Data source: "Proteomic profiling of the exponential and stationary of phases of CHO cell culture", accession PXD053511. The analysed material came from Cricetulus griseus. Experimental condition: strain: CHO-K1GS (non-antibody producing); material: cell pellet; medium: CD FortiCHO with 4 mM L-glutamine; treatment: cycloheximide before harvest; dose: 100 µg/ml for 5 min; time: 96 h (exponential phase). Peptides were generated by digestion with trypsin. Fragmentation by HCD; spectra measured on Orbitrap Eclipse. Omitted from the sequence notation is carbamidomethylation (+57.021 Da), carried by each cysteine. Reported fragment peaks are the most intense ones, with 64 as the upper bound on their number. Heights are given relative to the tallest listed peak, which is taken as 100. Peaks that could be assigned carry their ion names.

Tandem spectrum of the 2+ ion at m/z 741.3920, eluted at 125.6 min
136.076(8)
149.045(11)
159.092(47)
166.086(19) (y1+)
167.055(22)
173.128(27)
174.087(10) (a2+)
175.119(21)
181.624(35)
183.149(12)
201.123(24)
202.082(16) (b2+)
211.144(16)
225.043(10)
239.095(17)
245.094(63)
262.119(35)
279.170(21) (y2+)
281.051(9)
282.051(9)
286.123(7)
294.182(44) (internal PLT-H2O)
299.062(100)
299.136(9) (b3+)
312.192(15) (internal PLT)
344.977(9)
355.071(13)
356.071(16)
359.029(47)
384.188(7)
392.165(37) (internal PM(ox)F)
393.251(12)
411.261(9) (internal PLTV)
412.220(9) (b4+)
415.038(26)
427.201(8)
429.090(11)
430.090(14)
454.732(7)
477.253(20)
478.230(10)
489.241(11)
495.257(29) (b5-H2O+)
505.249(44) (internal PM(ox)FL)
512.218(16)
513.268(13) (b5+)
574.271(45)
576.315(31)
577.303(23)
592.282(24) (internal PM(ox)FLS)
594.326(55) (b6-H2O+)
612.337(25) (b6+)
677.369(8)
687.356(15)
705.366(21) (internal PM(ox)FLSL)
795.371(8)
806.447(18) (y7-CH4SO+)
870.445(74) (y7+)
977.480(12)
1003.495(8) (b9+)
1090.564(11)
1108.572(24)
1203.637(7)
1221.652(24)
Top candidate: NSPLTVPM(ox)FLSLF (leaning) / NSPLTVP(ox)MFLSLF (doubtful)
The doubt is over which residue is modified.
Measured neutral mass: 1480.769 Da